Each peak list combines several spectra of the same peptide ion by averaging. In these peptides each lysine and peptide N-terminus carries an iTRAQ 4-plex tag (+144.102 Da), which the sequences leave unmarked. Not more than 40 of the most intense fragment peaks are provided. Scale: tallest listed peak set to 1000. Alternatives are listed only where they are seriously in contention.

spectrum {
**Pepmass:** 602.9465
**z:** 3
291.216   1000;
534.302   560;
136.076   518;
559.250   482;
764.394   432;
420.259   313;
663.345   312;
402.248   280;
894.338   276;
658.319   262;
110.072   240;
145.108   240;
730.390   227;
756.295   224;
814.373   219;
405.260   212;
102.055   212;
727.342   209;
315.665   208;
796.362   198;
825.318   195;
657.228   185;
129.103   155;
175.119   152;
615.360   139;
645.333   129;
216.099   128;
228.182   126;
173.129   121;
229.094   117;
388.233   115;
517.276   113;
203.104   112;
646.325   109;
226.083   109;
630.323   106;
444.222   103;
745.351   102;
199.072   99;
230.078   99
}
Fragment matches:
291.22	y1 +K
420.26	y2 +E
534.30	y3 +N
663.35	y4 +E
764.39	y5 +T
657.23	b4
756.30	b5 +V
402.25	y2-H2O
517.28	y3-NH3
645.33	y4-H2O
646.33	y4-NH3
444.22	b3-H3PO4
559.25	b4-H3PO4
658.32	b5-H3PO4
745.35	b6-H3PO4
825.32	b6-H2O
102.06	immonium E
145.11	cleaved tag
Proposed peptide: TES(ph)DVSSLTENEK
Match confidence: 75%
Alternative assignments: T(ph)ESDVSSLTENEK (prob. 20%)
Positional isomers that this scan does not fully resolve.

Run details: Derived from Plasmodium falciparum. Fragmentation was done with HCD.